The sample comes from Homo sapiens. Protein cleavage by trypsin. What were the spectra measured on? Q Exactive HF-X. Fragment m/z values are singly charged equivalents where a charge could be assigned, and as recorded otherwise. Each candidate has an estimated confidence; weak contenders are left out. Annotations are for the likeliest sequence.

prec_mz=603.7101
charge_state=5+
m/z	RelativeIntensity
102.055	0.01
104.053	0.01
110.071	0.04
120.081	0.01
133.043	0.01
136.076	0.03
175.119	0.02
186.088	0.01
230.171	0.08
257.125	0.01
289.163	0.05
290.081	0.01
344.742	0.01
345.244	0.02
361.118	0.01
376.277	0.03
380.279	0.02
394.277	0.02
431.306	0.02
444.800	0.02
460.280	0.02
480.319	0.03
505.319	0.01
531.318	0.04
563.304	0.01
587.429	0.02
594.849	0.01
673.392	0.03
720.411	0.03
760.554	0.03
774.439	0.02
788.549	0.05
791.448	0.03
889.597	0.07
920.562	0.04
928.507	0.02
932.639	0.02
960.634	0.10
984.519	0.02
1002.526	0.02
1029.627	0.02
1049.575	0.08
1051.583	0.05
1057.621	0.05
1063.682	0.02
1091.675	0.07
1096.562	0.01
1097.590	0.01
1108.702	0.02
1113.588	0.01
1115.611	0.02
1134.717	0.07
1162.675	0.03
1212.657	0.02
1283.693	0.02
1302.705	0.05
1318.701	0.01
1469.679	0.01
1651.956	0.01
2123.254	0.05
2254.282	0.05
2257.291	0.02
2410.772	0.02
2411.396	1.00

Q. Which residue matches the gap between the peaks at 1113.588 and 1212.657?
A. The spacing comes out at 99.069. That corresponds to valine (V), residue mass 99.068.

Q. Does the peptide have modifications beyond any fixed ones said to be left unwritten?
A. Yes, this peptide has a TMT 6/10/11-plex tag on the N-terminus, carbamidomethylation on C10 and a TMT 6/10/11-plex tag on K25.

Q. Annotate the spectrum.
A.
376.277,y1
505.319,y2
720.411,y4
791.448,y5
928.507,y6
1113.588,y8
1212.657,y9
1283.693,y10
460.280,b2
531.318,b3
673.392,b5
774.439,b6
1002.526,b8
1115.611,b9
1096.562,y8-NH3
984.519,b8-H2O
1097.590,b9-H2O
102.055,imm(E)
104.053,imm(M)
110.071,imm(H)
133.043,imm(C(cam))
230.171,intact tag

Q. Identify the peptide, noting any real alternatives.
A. [TMT6plex]-MVAAATNNLC[Carbamidomethyl]EAANAAVQGHASQEK[TMT6plex], secure, 99%

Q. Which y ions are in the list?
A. y1, y2, y4, y5, y6, y8, y9 and y10.

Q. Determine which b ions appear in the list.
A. b2, b3, b5, b6, b8 and b9.

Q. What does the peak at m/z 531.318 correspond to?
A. mz=531.318; ion=b3; description=the first 3 residues (MVA), charge 1+

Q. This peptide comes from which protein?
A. Talin-1 (TLN1, Q9Y490), residues 2399 to 2423.